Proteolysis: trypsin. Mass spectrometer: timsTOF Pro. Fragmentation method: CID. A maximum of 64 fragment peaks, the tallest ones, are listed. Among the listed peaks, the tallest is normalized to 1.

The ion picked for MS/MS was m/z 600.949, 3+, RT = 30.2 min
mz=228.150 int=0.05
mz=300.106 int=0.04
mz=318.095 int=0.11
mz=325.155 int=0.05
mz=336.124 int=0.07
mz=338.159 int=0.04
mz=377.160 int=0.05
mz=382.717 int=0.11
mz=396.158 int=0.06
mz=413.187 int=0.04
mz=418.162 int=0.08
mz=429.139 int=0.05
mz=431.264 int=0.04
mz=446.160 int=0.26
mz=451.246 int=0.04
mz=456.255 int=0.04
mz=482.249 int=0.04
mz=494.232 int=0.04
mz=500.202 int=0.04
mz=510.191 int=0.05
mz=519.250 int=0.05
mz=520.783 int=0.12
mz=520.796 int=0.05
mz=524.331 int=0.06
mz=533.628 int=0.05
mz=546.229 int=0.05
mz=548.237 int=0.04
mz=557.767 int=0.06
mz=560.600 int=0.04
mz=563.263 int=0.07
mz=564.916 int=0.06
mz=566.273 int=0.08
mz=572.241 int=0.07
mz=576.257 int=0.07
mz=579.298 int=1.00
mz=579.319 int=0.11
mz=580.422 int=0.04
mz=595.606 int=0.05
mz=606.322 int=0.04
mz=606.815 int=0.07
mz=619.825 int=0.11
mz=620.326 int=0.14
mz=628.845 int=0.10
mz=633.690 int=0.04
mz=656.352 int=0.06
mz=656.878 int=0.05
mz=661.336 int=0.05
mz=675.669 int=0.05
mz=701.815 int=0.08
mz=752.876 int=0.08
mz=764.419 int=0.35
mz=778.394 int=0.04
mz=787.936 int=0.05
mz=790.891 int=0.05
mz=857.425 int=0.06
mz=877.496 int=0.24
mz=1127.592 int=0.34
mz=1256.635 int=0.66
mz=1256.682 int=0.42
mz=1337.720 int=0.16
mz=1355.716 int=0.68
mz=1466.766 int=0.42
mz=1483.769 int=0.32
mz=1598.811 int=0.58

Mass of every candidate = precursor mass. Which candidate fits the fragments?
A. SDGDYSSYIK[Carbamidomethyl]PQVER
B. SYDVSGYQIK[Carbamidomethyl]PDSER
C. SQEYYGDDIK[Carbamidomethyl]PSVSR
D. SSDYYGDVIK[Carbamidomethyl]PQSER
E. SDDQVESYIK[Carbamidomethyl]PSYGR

E
A count of matched b and y ions gives 1 for A, 1 for B, 0 for C, 1 for D and 11 for E.

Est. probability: 0.90
Ion assignments: 482.25 (y4), 579.30 (y5), 764.42 (y6), 382.72 (y6(2+)), 877.50 (y7), 520.78 (y8(2+)), 1127.59 (y9), 1256.64 (y10), 1355.72 (y11), 1483.77 (y12), 1598.81 (y13), 857.43 (y14(2+)), 318.10 (b3), 446.16 (b4), 619.83 (y10-18(2+)), 1337.72 (y11-18), 1466.77 (y12-17), 790.89 (y13-18(2+)), 418.16 (a4), 620.33 (y10-18(2+)+i)